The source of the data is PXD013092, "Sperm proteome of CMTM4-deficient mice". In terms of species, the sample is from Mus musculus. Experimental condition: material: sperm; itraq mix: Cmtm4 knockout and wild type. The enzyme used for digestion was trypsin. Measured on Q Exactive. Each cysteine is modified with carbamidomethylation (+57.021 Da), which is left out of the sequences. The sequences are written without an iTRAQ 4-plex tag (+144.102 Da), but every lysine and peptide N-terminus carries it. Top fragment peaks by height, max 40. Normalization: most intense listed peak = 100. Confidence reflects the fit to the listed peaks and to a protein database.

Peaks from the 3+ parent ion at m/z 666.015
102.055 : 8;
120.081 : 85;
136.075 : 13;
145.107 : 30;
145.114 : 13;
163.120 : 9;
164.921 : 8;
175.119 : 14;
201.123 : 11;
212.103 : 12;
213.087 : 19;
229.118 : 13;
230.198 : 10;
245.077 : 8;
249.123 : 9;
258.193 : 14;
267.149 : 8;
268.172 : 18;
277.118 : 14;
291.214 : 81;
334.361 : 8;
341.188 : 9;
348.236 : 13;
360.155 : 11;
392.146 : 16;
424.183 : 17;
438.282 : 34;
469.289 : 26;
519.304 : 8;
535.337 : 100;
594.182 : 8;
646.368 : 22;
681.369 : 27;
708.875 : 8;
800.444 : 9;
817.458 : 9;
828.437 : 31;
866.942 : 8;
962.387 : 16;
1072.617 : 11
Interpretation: IPNPDFFEDLEPFK, almost certain
Modifications: only the fixed ones | Molecular formula: C90[13C]6H138N18[15N]2O26 | Share of listed intensity explained: 75% | Bond coverage: 7 of 13 | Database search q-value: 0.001 | Observed mass: 1995.023 Da | Order not fixed by the main ion series: P2-N3, P4-D5, F7-E11
Interpreted peaks:
- 102.055: imm. E
- 120.081: imm. F
- 201.123: int DL-28
- 212.103: int PN
- 213.087: int PD
- 229.118: int DL
- 230.198: a1
- 245.077: int ED
- 249.123: int FE-28
- 258.193: b1
- 268.172: y3^2+
- 277.118: int FE
- 291.214: y1
- 360.155: int PDF
- 392.146: int FED
- 424.183: int PNPD
- 438.282: y2
- 469.289: b3
- 535.337: y3
- 646.368: y4-18
- 681.369: b5
- 800.444: a6
- 828.437: b6